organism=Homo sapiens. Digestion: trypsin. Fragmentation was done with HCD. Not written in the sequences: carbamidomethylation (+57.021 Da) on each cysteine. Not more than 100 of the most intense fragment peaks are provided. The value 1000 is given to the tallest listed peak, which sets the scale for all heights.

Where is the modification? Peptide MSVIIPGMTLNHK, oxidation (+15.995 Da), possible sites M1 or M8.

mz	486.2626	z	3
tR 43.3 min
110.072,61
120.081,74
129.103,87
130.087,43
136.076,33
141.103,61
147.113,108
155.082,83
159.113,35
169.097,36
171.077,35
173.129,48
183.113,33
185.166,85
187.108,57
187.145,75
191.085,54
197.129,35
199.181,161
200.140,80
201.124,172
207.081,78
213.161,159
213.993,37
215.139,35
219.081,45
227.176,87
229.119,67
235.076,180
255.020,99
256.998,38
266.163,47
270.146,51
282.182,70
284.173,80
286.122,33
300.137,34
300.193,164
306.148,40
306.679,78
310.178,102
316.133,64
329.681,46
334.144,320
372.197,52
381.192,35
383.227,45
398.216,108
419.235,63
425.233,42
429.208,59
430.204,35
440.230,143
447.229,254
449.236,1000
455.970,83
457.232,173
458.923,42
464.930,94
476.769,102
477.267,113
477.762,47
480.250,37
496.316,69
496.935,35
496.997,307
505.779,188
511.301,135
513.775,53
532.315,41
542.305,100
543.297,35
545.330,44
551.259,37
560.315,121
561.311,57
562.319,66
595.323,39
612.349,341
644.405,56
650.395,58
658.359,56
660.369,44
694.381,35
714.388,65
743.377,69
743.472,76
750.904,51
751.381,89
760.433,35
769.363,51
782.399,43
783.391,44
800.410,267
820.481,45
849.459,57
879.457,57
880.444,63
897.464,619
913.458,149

Ion evidence (b3+ at 334.144, y8++ at 449.236 and y8+ at 897.464) fits M1, not M8. The modification is located at M1, i.e. M[Oxidation]SVIIPGMTLNHK.

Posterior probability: 99%
Assigned peaks: [(110.07, "imm(H)"), (129.10, "y1-H2O+"), (130.09, "y1-NH3+"), (147.11, "y1+"), (155.08, "internal-PG"), (159.11, "internal-SV-CO"), (169.10, "internal-SV-H2O"), (171.08, "b2-CH4SO+"), (185.17, "internal-VI-CO"), (187.11, "internal-SV"), (187.15, "internal-TL-CO"), (197.13, "internal-TL-H2O"), (199.18, "internal-II-CO"), (207.08, "a2+"), (213.16, "internal-VI"), (215.14, "internal-TL"), (227.18, "internal-II"), (235.08, "b2+"), (266.16, "y2-H2O+"), (270.15, "b3-CH4SO+"), (282.18, "internal-SVI-H2O"), (284.17, "y2+"), (286.12, "internal-PGM"), (300.19, "internal-SVI"), (306.15, "a3+"), (306.68, "y5++"), (316.13, "b3-H2O+"), (334.14, "b3+"), (372.20, "y6++"), (381.19, "y3-NH3+"), (383.23, "b4-CH4SO+"), (398.22, "y3+"), (419.24, "a4+"), (440.23, "y8-H2O++"), (447.23, "b4+"), (449.24, "y8++"), (464.93, "precursor-CH4SO+++"), (496.32, "b5-CH4SO+"), (505.78, "y9++"), (511.30, "y4+"), (532.32, "a5+"), (542.31, "b5-H2O+"), (560.32, "b5+"), (562.32, "y10++"), (595.32, "y5-NH3+"), (612.35, "y5+"), (714.39, "b7+"), (782.40, "y7-H2O+"), (783.39, "y7-NH3+"), (800.41, "y7+"), (879.46, "y8-H2O+"), (880.44, "y8-NH3+"), (897.46, "y8+")]